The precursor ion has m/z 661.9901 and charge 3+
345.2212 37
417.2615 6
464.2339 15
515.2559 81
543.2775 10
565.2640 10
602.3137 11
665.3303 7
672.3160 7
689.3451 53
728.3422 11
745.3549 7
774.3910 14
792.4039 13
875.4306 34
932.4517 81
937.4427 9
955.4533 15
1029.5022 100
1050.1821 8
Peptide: VQKYEGSYPGWSQEPTK (prob. 90%)
Mods: none
Formula: C90H130N22O29
Theoretical neutral mass: 1982.9374 Da
Precursor error: +5.6 ppm
Backbone bonds with an ion: 5 of 16
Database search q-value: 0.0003
Measured neutral mass: 1982.948 Da
What each peak is:
345.2212 37 ?
417.2615 6 ?
464.2339 15 ?
515.2559 81 y9 2+
543.2775 10 ?
565.2640 10 ?
602.3137 11 y5
665.3303 7 ?
672.3160 7 y6-NH3
689.3451 53 y6
728.3422 11 ?
745.3549 7 ?
774.3910 14 b7-H2O
792.4039 13 ?
875.4306 34 y7
932.4517 81 y8
937.4427 9 b8-H2O
955.4533 15 b8
1029.5022 100 y9
1050.1821 8 ?

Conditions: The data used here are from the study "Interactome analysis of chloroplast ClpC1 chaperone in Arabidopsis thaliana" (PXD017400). The sample analysed here came from Arabidopsis thaliana. Sample details: material: rosette leaf, StrepTactin affinity eluate. Protease: trypsin. The mass spectrometer used for acquisition was Q Exactive.